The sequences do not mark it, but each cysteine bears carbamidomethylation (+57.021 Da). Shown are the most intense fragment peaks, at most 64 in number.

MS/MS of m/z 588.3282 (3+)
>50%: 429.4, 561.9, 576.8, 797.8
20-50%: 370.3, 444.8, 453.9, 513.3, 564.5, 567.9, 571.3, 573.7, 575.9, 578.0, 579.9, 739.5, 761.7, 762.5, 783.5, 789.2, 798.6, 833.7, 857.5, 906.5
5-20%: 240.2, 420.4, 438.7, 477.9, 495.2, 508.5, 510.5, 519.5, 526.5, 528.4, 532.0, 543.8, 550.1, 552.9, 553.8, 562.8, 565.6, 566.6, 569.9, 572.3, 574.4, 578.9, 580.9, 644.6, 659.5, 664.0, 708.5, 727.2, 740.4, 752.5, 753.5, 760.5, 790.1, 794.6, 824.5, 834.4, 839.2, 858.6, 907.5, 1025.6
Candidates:
  PAAAAKPTPTPTATATPAK | almost certain, 99%
Chemical formula: C78H131N21O25
Calculated monoisotopic mass: 1761.9625 Da
Error: +0.2 ppm
Bond coverage: 9 of 18
Protein's organism: Chlamydomonas reinhardtii
Observed mass: 1761.963 Da
Order taken from the database: A5-K6, P7-T8, P9-T10, A13-K19
Explained peaks: 659.5 [y7], 760.5 [y8], 857.5 [y9], 429.4 [y9++], 528.4 [y11++], 727.2 [y15++], 762.5 [y16++], 797.8 [y17++], 833.7 [y18++], 240.2 [b3], 510.5 [b6], 708.5 [b8], 906.5 [b10], 453.9 [b10++], 552.9 [b12++], 571.3 [y6-NH3], 858.6 [y9 isotope], 907.5 [b10 isotope]

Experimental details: Biological source: Chlamydomonas reinhardtii. Proteolysis was carried out with trypsin. Low-resolution MS/MS; allow 0.5 m/z on fragment masses.